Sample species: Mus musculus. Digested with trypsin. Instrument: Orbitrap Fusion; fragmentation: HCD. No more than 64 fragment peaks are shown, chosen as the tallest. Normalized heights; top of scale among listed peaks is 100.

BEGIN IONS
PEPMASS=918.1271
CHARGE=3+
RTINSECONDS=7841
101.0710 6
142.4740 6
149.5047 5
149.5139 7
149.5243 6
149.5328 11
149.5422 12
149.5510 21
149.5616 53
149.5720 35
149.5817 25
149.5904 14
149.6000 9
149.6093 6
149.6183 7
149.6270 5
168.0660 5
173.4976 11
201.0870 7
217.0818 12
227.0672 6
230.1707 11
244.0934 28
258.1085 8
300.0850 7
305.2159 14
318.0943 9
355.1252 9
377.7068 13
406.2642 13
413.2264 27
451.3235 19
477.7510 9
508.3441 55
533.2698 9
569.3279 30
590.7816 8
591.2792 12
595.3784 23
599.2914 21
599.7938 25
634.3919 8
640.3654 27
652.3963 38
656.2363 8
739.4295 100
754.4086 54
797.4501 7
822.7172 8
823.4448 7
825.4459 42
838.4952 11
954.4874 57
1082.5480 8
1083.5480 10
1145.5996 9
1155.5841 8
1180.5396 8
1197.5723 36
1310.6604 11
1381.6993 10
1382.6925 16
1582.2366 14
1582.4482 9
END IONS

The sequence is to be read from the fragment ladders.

The precursor, m/z 918.1271 with charge state 3+, has neutral mass 2751.359 Da.

The y-ion series, read from the C-terminus, with a start of 19.018 (water plus a proton):
y1 451.3235: +432.3057 = K(+304.21)
y2 508.3441: +57.0206 = G
y3 595.3784: +87.0343 = S
y4 652.3963: +57.0179 = G
y5 739.4295: +87.0332 = S
y6 838.4952: +99.0657 = V
y? 1155.5841: +317.0889 = an unresolved gap
Going from the last y ion to the whole peptide (MH+): 1596.78 = an unresolved gap

Beginning at a proton (1.007), read the b ions from the N-terminus:
b1 406.2642: +405.2569 = T with the terminal +304.21
b2 569.3279: +163.0637 = Y
b3 640.3654: +71.0375 = A
b4 754.4086: +114.0432 = N
b5 825.4459: +71.0373 = A
b6 954.4874: +129.0415 = E
b7 1082.5480: +128.0606 = Q
b8 1197.5723: +115.0243 = D
b9 1310.6604: +113.0881 = L/I
b10 1381.6993: +71.0389 = A

b 1381.6993 plus y 1155.5841 differs from the neutral mass plus two protons by 216.09 = perhaps D + T, or E + S (order unknown)

These singly charged ions give only part of the sequence: (+304.21)-TYANAEQDLA<216.09><317.0889>VSGSGK(+304.21). L stands for leucine or isoleucine, which have the same mass.

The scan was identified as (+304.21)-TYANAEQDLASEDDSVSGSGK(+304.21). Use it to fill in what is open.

216.09 = SE (calculated 216.075)
317.0889 = DDS (calculated 317.086)
Total: 2751.333 Da calculated, 2751.359 Da from the precursor.

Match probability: 90%
Annotated peaks: 101.0710 (Imm-Q), 201.0870 (int AE), 217.0818 (int SE), 244.0934 (int QD), 258.1085 (int EQ), 300.0850 (int DDS-H2O), 305.2159 (whole tag), 318.0943 (int DDS), 406.2642 (b(1)), 451.3235 (y(1)), 508.3441 (y(2)), 569.3279 (b(2)), 595.3784 (y(3)), 634.3919 (y(4)-H2O), 640.3654 (b(3)), 652.3963 (y(4)), 739.4295 (y(5)), 754.4086 (b(4)), 797.4501 (a(5)), 825.4459 (b(5)), 838.4952 (y(6)), 954.4874 (b(6)), 1082.5480 (b(7)), 1083.5480 (b(7) isotope), 1155.5841 (y(9)), 1180.5396 (b(8)-NH3), 1197.5723 (b(8)), 1310.6604 (b(9)), 1381.6993 (b(10)), 1382.6925 (b(10) isotope)